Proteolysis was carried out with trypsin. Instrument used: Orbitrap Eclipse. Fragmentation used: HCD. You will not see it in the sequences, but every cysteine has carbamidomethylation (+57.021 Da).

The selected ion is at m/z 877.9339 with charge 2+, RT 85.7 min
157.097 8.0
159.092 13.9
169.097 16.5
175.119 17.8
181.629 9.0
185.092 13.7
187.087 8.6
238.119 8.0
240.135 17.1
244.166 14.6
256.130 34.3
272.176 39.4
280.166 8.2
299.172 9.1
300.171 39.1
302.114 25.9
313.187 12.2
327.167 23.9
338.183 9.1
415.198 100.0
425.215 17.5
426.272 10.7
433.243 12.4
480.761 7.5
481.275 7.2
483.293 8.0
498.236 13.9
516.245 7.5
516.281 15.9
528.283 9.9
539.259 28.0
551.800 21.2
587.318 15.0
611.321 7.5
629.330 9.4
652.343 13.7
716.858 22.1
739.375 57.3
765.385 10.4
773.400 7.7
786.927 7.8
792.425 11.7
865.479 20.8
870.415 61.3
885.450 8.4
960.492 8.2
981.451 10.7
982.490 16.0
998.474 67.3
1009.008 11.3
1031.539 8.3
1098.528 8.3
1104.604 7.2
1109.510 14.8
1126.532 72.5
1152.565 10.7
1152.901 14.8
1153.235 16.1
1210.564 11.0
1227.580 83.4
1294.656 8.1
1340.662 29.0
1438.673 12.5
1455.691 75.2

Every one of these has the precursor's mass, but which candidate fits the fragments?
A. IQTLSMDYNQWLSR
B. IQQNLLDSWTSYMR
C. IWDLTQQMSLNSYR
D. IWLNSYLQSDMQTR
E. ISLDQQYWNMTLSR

C = IWDLTQQMSLNSYR.

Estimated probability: 0.99
Annotated peaks: imm(W) at 159.092, y1 at 175.119, a2 at 272.176, b2 at 300.171, int. WD at 302.114, y2 at 338.183, b3 at 415.198, y3 at 425.215, int. WDLT at 516.245, b4 at 528.283, y4 at 539.259, b5-H2O at 611.321, b5 at 629.330, y5 at 652.343, y6 at 739.375, y7 at 870.415, b7 at 885.450, y8-NH3 at 981.451, y8 at 998.474, y9-NH3 at 1109.510, y9 at 1126.532, y10-NH3 at 1210.564, y10 at 1227.580, y11 at 1340.662, y12-NH3 at 1438.673, y12 at 1455.691